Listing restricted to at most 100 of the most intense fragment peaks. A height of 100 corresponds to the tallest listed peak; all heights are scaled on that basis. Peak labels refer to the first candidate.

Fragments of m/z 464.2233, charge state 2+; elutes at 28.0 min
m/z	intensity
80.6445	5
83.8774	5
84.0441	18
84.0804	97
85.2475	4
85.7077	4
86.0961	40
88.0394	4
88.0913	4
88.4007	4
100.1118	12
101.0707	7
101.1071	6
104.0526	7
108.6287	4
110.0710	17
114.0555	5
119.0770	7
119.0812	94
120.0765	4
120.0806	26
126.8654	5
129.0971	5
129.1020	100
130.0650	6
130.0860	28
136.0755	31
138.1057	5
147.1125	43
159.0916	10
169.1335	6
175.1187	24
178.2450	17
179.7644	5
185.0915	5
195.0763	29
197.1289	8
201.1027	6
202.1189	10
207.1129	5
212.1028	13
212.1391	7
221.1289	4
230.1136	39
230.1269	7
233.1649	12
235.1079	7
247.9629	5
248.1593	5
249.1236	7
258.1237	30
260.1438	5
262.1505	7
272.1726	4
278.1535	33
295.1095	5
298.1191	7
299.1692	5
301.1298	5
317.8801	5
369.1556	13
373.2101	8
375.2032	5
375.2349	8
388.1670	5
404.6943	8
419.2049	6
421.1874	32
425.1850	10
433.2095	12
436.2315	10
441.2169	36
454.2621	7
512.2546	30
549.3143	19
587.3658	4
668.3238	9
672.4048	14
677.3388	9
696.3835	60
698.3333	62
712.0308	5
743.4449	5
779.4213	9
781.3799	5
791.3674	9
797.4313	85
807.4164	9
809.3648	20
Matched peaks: 147.1125 is y(1); 278.1535 is y(2); 441.2169 is y(3); 512.2546 is y(4); 698.3333 is y(5); 230.1136 is b(2); 129.1020 is y(1)-H2O; 130.0860 is y(1)-NH3; 260.1438 is y(2)-H2O; 809.3648 is y(6)-NH3; 212.1028 is b(2)-H2O; 202.1189 is a(2); 421.1874 is WAY internal; 84.0441 is imm. Q-NH3; 84.0804 is imm. K-NH3; 101.0707 is imm. Q; 101.1071 is imm. K; 104.0526 is imm. M; 136.0755 is imm. Y; 159.0916 is imm. W
ID: TQWAYMK
Confidence in the match: 99%
Modified residues: none; Molecular formula: C43H62N10O11S; Monoisotopic mass: 926.4320 Da; Matched intensity: 43%; Bond coverage: 5 of 6; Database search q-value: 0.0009; Precursor neutral mass: 926.432 Da; Stretches of unproven order: T1-Q2
Looks chimeric with: KTFLNFR, 2+, precursor 463.27. Ions: 175.1187 is y(1); 436.2315 is y(3); 549.3143 is y(4); 696.3835 is y(5); 797.4313 is y(6)

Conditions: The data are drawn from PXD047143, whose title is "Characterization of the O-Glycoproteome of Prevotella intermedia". Species of origin: Prevotella intermedia ATCC 25611 = DSM 20706. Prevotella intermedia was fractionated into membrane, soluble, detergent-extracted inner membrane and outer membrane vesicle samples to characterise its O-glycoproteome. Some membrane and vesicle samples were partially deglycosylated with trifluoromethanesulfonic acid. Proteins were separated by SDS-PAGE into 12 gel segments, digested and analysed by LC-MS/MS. Sample details: strain: ATCC 25611. Enzyme: trypsin. Analysis was carried out on Orbitrap Fusion Lumos.